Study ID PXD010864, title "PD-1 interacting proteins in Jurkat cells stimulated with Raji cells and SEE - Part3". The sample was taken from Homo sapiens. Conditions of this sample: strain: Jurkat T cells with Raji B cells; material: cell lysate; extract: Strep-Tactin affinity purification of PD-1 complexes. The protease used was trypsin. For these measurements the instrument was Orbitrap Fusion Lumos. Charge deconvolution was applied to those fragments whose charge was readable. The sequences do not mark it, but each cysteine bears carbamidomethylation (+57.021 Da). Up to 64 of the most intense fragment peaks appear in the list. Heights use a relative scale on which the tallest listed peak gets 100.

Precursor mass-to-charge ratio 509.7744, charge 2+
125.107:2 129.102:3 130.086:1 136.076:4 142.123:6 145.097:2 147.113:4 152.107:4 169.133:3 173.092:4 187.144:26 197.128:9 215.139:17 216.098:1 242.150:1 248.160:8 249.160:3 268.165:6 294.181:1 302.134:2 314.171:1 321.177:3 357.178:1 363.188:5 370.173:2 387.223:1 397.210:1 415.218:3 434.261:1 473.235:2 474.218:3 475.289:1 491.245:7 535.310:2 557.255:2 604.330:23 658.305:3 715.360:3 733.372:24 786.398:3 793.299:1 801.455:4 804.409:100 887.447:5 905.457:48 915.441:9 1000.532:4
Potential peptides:
  LTAELQDTK - 99%
Modifications: none; Theoretical neutral mass: 1017.5342 Da; Bond coverage: 8 of 8; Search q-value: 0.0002; Organism: Homo sapiens; Order not fixed by the main ion series: none
Peaks accounted for: y1-H2O = 129.102 | y1-NH3 = 130.086 | int. TA-CO = 145.097 | y1 = 147.113 | int. TA = 173.092 | a2 = 187.144 | b2-H2O = 197.128 | b2 = 215.139 | int. LQ = 242.150 | y2 = 248.160 | b3-H2O = 268.165 | int. TAE = 302.134 | int. AEL = 314.171 | int. LQD = 357.178 | y3 = 363.188 | a4 = 387.223 | b4-H2O = 397.210 | b4 = 415.218 | y4-H2O = 473.235 | y4-NH3 = 474.218 | y4 = 491.245 | y5 = 604.330 | y6-H2O = 715.360 | y6 = 733.372 | y7-H2O = 786.398 | y7 = 804.409 | y8-H2O = 887.447 | y8 = 905.457